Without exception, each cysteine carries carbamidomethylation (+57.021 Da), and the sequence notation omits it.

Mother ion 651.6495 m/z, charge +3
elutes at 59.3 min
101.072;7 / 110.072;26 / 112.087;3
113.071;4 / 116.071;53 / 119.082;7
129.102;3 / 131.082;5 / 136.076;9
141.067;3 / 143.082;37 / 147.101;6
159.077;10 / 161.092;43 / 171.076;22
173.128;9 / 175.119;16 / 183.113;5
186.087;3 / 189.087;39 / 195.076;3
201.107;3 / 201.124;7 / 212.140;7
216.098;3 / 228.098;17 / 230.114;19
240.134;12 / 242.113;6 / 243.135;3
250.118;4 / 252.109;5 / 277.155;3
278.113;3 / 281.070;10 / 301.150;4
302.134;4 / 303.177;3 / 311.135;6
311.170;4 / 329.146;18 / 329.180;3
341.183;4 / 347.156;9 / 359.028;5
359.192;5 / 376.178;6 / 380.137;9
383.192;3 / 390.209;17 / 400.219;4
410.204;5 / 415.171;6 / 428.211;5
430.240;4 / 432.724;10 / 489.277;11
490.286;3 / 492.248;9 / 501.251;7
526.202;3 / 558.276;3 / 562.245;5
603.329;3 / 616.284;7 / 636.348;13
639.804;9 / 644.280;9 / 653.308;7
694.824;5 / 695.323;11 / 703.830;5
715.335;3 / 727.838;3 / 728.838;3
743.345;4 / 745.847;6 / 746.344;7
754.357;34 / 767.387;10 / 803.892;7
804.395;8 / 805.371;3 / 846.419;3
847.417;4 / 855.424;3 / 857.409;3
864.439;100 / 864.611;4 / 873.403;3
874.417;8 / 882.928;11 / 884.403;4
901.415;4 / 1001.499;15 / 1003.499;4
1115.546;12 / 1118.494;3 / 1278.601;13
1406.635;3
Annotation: y1 175.119 | y2 303.177 | y3 390.209 | y4 489.277 | y5 636.348 | y6 767.387 | y7 864.439 | y7²⁺ 432.724 | y8 1001.499 | y8²⁺ 501.251 | y9 1115.546 | y9²⁺ 558.276 | y10 1278.601 | y10²⁺ 639.804 | y11²⁺ 703.830 | y12²⁺ 754.357 | y13²⁺ 803.892 | y15²⁺ 882.928 | b2 189.087 | b4 347.156 | y7-H2O 846.419 | y7-NH3 847.417 | y8-H2O²⁺ 492.248 | y11-H2O²⁺ 694.824 | y11-NH3²⁺ 695.323 | y12-NH3²⁺ 745.847 | y15-NH3²⁺ 874.417 | b2-H2O 171.076 | b3-H2O 228.098 | b4-H2O 329.146 | b5-H2O 428.211 | a2 161.092 | int. TG-CO 131.082 | int. TG-H2O 141.067 | int. TG 159.077 | int. TV-CO 173.128 | int. TV-H2O 183.113 | int. TV 201.124 | int. SQ 216.098 | int. TQ 230.114 | int. YN-CO 250.118 | int. NH 252.109 | int. YN 278.113 | int. VTQ-H2O 311.170 | int. VTQ 329.180 | int. TGTV 359.192 | int. YNH 415.171 | immonium Q 101.072 | immonium H 110.072 | immonium R-NH3 112.087 | immonium Y 136.076 | y12-NH3²⁺+i 746.344 | y13²⁺+i 804.395
Best candidate: STGTVTQYNHPMFVSQR (99%)
Modifications: none
Formula: C84H129N25O27S
Precursor mass error: +2.9 ppm
Cleavages seen: 14 of 16
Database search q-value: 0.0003
Neutral mass: 1951.927 Da
Specificity: one end was not made by the enzyme
Stretches of unproven order: S1-T2, G3-T4

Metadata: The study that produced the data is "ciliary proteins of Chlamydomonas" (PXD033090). The sample derives from Chlamydomonas reinhardtii. The protein sample was treated with trypsin for digestion. Setup: Q Exactive HF, HCD.